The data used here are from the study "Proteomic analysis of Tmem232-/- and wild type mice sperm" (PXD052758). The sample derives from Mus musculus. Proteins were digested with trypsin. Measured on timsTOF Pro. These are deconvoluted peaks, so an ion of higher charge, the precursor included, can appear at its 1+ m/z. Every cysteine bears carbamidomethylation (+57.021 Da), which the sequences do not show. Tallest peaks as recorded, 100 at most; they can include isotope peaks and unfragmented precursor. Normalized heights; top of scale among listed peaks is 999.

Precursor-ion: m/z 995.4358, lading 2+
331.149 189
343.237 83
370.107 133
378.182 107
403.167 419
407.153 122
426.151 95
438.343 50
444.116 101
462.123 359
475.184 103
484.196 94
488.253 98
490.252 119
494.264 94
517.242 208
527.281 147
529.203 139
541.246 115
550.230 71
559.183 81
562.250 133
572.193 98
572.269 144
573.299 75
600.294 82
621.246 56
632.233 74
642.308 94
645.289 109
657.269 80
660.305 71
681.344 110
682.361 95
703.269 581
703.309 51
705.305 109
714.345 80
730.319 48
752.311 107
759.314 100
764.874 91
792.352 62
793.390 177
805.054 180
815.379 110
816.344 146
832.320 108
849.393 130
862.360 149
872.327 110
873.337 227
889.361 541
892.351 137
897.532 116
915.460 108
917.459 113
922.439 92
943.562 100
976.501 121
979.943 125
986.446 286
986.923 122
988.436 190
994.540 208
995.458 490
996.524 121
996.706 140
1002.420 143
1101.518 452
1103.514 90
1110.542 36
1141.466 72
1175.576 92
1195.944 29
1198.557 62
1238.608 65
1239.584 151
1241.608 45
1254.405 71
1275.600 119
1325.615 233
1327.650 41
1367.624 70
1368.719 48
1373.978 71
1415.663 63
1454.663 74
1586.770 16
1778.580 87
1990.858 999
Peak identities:
b6 703.269
b7 889.361
b9 1101.518
b4 462.123
parent-H2O^2 986.446
y8 988.436
y4 572.269
b8 1002.420
parent-NH3^2 986.923
b7-NH3 872.327
b4-H2O 444.116
y12^2 764.874
y11 1415.663
y5 703.309
Best match: CGEDLQWLVGEMHCQK, firm
Modified residues: only the fixed ones
Theoretical neutral mass: 1988.8543 Da
Precursor mass error: +1.4 ppm
Explained intensity: 25%
Cleavages seen: 8 of 15